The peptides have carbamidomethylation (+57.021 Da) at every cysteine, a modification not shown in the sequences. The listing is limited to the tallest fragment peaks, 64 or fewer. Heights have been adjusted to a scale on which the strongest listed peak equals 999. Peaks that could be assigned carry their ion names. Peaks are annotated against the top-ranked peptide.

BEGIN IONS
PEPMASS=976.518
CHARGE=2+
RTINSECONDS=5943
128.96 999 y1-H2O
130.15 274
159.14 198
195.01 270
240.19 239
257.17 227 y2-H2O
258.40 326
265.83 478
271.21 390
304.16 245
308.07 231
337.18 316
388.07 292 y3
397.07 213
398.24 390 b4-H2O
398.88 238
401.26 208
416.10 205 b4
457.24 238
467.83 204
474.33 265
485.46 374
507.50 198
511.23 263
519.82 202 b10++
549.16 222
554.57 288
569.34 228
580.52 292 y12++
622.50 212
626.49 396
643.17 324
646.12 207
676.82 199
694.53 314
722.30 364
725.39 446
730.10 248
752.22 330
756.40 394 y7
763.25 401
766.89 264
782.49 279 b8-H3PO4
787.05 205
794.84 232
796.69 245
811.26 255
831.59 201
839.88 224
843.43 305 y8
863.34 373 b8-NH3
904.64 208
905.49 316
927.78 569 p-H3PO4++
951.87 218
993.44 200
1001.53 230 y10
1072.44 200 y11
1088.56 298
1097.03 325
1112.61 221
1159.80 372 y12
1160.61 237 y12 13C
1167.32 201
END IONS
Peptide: SSKIS(+79.97)PLSASASGPLTLQK
How sure: 90%
Close rivals: S(+79.97)SKISPLSASASGPLTLQK, 5%
Modifications: phosphorylation on S5; Monoisotopic mass: 1951.0027 Da; Cleavages seen: 8 of 18; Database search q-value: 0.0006; Protein's organism: Saccharomyces cerevisiae

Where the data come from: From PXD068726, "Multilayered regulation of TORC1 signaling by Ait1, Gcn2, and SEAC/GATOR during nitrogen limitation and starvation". Sample from Saccharomyces cerevisiae. Digestion protease: trypsin. Spectra were acquired on Orbitrap Fusion Lumos. Fragment masses are of low resolution, good to about 0.5 m/z.